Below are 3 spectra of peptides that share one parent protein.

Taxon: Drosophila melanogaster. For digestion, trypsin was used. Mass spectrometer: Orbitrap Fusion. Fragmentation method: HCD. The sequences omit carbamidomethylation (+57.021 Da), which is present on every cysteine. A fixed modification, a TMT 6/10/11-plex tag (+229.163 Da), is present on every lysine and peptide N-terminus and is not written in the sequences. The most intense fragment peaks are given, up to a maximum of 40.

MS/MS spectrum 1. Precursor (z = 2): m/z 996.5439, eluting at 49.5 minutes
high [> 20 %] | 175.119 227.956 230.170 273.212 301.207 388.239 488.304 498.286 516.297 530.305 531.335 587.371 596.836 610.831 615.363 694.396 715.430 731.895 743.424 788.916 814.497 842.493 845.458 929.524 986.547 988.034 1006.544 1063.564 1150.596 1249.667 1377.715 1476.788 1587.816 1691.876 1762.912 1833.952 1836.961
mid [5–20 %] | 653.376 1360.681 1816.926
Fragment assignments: y1 at 175.119; y4 at 530.305; y8 at 1006.544; y9 at 1063.564; y10 at 1150.596; y11 at 1249.667; y12 at 1377.715; y13 at 1476.788; y15 at 1691.876; b1 at 301.207; b2 at 388.239; b3 at 516.297; b4 at 615.363; b5 at 743.424; b6 at 842.493; b7 at 929.524; b8 at 986.547; b10(2+) at 610.831; b12(2+) at 731.895; b13(2+) at 788.916; b14(2+) at 845.458; y14-NH3 at 1587.816; b3-H2O at 498.286; a1 at 273.212; a3 at 488.304; a4 at 587.371; a5 at 715.430; a6 at 814.497; precursor-NH3(2+) at 988.034; tag ion at 230.170
Best candidate: ASQVQVSGPHIENLQR (confidence 99%)

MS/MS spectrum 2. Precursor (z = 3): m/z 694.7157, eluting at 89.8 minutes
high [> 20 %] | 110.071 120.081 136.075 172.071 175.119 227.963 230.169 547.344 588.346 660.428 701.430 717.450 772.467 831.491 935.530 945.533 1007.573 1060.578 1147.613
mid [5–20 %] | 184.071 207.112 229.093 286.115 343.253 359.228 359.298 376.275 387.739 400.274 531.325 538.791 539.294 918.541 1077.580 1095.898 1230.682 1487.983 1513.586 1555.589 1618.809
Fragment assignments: y1 at 175.119; y5 at 531.325; y6 at 588.346; y7 at 701.430; y8 at 772.467; y9 at 935.530; b1 at 343.253; b2 at 400.274; b3 at 547.344; b4 at 660.428; b5 at 717.450; b7 at 831.491; b8 at 945.533; b10 at 1147.613; int. GN at 172.071; int. GGN at 229.093; int. GGGN at 286.115; F immonium at 120.081; Y immonium at 136.075; tag ion at 230.169
Best candidate: IGFIGGGNMAYAIGSGLVR (confidence 99%)

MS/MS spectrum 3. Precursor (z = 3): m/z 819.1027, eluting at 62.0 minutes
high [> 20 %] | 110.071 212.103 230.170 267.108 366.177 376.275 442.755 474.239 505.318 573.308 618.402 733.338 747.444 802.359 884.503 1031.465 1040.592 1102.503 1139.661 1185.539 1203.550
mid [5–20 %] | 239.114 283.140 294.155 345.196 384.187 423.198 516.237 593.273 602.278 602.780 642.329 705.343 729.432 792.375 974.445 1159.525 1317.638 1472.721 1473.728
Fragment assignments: y1 at 376.275; y2 at 505.318; y3 at 618.402; y4 at 747.444; y5 at 884.503; y5(2+) at 442.755; y7 at 1040.592; y8 at 1139.661; b1 at 345.196; b2 at 474.239; b3 at 573.308; b4 at 733.338; b7 at 974.445; b8 at 1031.465; b9 at 1102.503; b10 at 1203.550; b13 at 1472.721; y4-H2O at 729.432; b5-H2O at 802.359; b10-H2O at 1185.539; a4 at 705.343; int. PGG at 212.103; int. HE-CO at 239.114; int. HE at 267.108; int. PGGA at 283.140; int. GVH at 294.155; int. VHE at 366.177; int. PGGAT at 384.187; int. GVHE at 423.198; H immonium at 110.071; tag ion at 230.170; b13 iso1 at 1473.728
Best candidate: DEVCSPGGATIVGVHELEK (confidence 99%)

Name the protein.
Pyrroline-5-carboxylate reductase (P5cr, Q6NP47).

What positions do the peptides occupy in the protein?
IGFIGGGNMAYAIGSGLVR (69-87), ASQVQVSGPHIENLQR (93-108), DEVCSPGGATIVGVHELEK (299-317).

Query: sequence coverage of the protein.
Coverage 16% (54/341 residues).